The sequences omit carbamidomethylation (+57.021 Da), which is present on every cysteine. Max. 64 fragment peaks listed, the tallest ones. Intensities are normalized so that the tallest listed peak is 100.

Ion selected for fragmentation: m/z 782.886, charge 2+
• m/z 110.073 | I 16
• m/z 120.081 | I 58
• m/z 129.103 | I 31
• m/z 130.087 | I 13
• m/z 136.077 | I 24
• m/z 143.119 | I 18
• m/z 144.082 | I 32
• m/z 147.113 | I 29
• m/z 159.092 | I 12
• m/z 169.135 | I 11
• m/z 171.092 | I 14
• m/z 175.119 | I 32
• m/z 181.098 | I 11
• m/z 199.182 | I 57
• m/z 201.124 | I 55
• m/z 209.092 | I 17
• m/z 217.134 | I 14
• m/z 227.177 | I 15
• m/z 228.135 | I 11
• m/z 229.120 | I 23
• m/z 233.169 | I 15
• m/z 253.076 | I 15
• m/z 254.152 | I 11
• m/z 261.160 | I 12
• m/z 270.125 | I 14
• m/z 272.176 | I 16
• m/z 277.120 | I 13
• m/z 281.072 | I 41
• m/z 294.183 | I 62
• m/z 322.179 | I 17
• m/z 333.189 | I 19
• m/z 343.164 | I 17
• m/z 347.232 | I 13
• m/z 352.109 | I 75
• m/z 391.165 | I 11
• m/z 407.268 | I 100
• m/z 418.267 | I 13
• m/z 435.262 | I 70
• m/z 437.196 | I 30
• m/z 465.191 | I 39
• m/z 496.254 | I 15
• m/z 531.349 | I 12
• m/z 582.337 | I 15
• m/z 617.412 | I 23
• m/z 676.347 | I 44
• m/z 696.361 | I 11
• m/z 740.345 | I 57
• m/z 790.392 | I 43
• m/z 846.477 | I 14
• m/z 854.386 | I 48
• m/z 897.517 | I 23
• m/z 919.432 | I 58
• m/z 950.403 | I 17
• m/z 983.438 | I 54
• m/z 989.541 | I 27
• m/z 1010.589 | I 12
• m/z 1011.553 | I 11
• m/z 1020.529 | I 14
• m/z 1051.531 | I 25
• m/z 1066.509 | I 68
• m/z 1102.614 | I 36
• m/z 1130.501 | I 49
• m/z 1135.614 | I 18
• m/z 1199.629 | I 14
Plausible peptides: {"(-17.03)-QPIIFENPM(+15.99)YSAR": 0.99}
Modifications: cyclisation to pyroglutamate on the N-terminus and oxidation on M9 | Molecular formula: C71H105N17O21S | Calculated mass: 1563.7392 Da | Intensity explained: 45% | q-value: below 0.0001 | Organism: Homo sapiens | Precursor neutral mass: 1563.757 Da | Order not shown by the fragments: Q1-P2, P8-M9, S11-A12
Explained peaks: 175.12 y1, 333.19 y3, 496.25 y4, 740.35 y6, 854.39 y7, 983.44 y8, 1130.50 y9, 209.09 b2, 322.18 b3, 435.26 b4, 582.34 b5, 676.35 y6-64, 790.39 y7-64, 919.43 y8-64, 181.10 a2, 294.18 a3, 407.27 a4, 391.17 int. FEN, 120.08 imm. F, 136.08 imm. Y

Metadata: Species of origin: Homo sapiens. Experimental condition: material: kidney biopsy, formalin-fixed paraffin-embedded; clinical group: focal segmental glomerulosclerosis (children). Enzymatic digestion was performed using trypsin. Fragmentation by HCD; spectra measured on Q Exactive HF.